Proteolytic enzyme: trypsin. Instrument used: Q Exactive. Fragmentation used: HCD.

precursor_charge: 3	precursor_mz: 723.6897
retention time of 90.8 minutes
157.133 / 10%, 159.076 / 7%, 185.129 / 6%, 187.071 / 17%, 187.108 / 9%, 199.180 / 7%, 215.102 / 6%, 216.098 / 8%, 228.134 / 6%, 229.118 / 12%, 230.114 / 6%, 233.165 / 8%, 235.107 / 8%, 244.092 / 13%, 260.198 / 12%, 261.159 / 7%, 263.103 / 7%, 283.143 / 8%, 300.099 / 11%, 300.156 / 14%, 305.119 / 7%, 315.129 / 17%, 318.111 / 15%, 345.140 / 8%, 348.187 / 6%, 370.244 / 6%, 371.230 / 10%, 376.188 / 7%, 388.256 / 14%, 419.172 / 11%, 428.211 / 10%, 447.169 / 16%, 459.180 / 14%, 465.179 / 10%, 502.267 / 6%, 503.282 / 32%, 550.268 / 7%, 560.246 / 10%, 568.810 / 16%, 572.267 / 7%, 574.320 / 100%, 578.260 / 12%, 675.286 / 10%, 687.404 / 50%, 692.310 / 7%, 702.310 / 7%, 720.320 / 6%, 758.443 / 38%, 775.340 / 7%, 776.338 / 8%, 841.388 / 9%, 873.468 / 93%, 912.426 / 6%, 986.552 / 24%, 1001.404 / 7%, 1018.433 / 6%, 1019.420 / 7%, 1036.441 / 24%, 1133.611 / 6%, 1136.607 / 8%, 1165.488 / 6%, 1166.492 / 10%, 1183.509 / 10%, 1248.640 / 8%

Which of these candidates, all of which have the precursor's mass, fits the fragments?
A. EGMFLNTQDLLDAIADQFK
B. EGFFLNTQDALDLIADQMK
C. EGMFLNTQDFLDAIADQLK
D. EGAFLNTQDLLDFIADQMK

C, that is, EGMFLNTQDFLDAIADQLK.

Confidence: 99%
Labelled peaks:
260.198: y(2)
388.256: y(3)
503.282: y(4)
574.320: y(5)
687.404: y(6)
758.443: y(7)
873.468: y(8)
986.552: y(9)
1133.611: y(10)
1248.640: y(11)
187.071: b(2)
318.111: b(3)
465.179: b(4)
578.260: b(5)
692.310: b(6)
1036.441: b(9)
1183.509: b(10)
370.244: y(3)-H2O
371.230: y(3)-NH3
300.099: b(3)-H2O
447.169: b(4)-H2O
560.246: b(5)-H2O
675.286: b(6)-NH3
775.340: b(7)-H2O
776.338: b(7)-NH3
1018.433: b(9)-H2O
1019.420: b(9)-NH3
1165.488: b(10)-H2O
1166.492: b(10)-NH3
159.076: a(2)
550.268: a(5)
157.133: internal AI-CO
185.129: internal AI
216.098: internal NT
228.134: internal LN
229.118: internal LD
230.114: internal TQ
233.165: internal FL-CO
235.107: internal DF-CO
244.092: internal QD
261.159: internal FL
263.103: internal DF
300.156: internal LDA
315.129: internal ADQ
345.140: internal TQD
376.188: internal DFL
428.211: internal IADQ
459.180: internal NTQD